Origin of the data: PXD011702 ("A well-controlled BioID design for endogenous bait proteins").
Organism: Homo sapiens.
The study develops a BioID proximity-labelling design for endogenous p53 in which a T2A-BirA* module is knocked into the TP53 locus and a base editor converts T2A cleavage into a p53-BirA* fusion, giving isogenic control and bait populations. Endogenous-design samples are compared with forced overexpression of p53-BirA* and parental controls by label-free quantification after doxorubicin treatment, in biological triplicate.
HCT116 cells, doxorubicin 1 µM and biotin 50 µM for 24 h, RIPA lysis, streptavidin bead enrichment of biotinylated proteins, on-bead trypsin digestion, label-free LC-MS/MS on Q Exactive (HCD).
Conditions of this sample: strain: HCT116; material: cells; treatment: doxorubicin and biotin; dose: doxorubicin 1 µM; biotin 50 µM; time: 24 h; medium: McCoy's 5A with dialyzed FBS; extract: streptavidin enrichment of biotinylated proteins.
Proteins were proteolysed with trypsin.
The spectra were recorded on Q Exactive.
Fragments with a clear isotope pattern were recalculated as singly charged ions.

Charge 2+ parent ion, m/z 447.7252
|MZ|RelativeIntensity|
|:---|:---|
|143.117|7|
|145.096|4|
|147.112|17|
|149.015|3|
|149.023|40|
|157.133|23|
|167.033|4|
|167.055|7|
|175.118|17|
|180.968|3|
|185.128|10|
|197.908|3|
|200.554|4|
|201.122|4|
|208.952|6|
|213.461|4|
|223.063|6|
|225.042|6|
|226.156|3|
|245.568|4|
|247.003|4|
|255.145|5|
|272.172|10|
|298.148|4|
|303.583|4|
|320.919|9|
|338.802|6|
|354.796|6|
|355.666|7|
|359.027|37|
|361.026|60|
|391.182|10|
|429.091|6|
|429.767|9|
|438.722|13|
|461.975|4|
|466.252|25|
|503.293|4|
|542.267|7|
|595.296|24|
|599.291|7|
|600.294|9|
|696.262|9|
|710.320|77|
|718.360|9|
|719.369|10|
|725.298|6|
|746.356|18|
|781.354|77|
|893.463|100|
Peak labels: 157.133 = a2, 175.118 = y1, 185.128 = b2, 255.145 = y2-NH3, 272.172 = y2, 298.148 = y5++, 355.666 = y6++, 391.182 = y7++, 438.722 = precursor-H2O++, 466.252 = y4, 595.296 = y5, 710.320 = y6, 781.354 = y7
Best candidate: IADEGHPR [99%]
Modified residues: none
Elemental formula: C37H59N13O13
Theoretical neutral mass: 893.4355 Da
Intensity explained: 40%
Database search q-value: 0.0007
Protein: RNA polymerase-associated protein CTR9 homolog (CTR9, Q6PD62)
Protein positions: 1028-1035
Taxon: Homo sapiens